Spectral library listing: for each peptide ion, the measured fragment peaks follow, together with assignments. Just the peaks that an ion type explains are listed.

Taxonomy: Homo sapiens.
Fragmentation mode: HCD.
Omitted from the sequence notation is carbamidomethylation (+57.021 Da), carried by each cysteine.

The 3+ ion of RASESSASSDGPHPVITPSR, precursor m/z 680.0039
769.456(100) y7+
978.412(65) b10+
530.798(64) y10++
635.276(37) b13++
674.331(27) prec-NH3+++
1035.433(21) b11+
674.001(16) prec-H2O+++
573.333(13) y5+
453.761(12) y8++
292.140(11) int. GPH
385.232(9) y7++
672.403(9) y6+
175.119(8) y1+
460.253(8) y4+
733.333(6) b15++
110.072(6) H immonium
1269.553(6) b13+
444.757(6) y8-H2O++
689.322(5) b7+
789.880(5) b16++
235.119(5) int. PH
342.176(4) y3-NH3+
626.765(4) b13-NH3++
906.513(4) y8+
626.271(4) b13-H2O++
169.133(4) int. PV-CO
932.449(4) b19++
776.358(4) b8+
863.380(3) b9+
197.129(3) int. PV
359.203(3) y3+
444.224(3) b4+
840.903(2) b17++ isotope
831.395(2) b17-H2O++
961.395(2) b10-NH3+
941.441(2) y19++
207.124(2) int. PH-CO
751.447(2) y7-H2O+
960.404(2) b10-H2O+
588.311(2) y11++
923.933(1) b19-NH3++
840.407(1) b17++
752.430(1) y7-NH3+
666.341(1) y13-H2O++
905.943(1) y18++
215.139(1) int. IT
518.221(1) b11++
566.746(1) b12++
502.284(1) y9++
Chance of being right: 99%